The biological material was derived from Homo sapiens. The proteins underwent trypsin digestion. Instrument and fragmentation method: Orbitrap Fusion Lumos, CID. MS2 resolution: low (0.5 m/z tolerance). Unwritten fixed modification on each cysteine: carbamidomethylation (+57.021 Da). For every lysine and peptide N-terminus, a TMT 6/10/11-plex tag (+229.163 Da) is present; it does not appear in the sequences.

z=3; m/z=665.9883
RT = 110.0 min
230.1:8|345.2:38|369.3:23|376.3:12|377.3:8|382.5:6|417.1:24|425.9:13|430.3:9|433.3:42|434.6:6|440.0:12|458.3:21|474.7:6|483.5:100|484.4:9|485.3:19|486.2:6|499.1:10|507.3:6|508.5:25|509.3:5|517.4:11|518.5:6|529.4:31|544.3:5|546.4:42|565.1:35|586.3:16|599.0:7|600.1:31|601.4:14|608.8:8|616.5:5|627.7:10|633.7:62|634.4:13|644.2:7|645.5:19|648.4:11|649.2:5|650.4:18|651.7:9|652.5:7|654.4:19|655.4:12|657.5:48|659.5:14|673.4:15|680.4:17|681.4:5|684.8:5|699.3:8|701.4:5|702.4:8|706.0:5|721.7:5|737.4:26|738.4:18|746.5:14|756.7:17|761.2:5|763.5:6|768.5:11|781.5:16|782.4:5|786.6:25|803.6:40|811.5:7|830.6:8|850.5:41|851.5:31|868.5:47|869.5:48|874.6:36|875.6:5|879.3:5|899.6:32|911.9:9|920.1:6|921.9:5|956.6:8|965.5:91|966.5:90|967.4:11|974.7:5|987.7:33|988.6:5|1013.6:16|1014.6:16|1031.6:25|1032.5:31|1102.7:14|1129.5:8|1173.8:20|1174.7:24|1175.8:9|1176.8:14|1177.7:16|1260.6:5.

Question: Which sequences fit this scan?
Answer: ISSYTSYPMHDFYR (prob. 99%)

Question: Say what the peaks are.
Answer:
| m/z | ion |
|---|---|
| 369.3 | y5++ |
| 430.3 | b2 |
| 483.5 | y7++ |
| 485.3 | y3 |
| 486.2 | y3 isotope |
| 507.3 | b7-H2O++ |
| 517.4 | b3 |
| 565.1 | b8++ or y8++ |
| 680.4 | b4 |
| 681.4 | b4 isotope |
| 737.4 | y5 |
| 756.7 | b11++ |
| 763.5 | b5-H2O |
| 781.5 | b5 |
| 782.4 | b5 isotope |
| 850.5 | b6-H2O |
| 868.5 | b6 or y6 |
| 965.5 | y7 |
| 1013.6 | b7-H2O |
| 1031.6 | b7 |

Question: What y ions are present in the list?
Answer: y3, y5 and y7.

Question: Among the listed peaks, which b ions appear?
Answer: b2, b3, b4, b5, b7 and b11.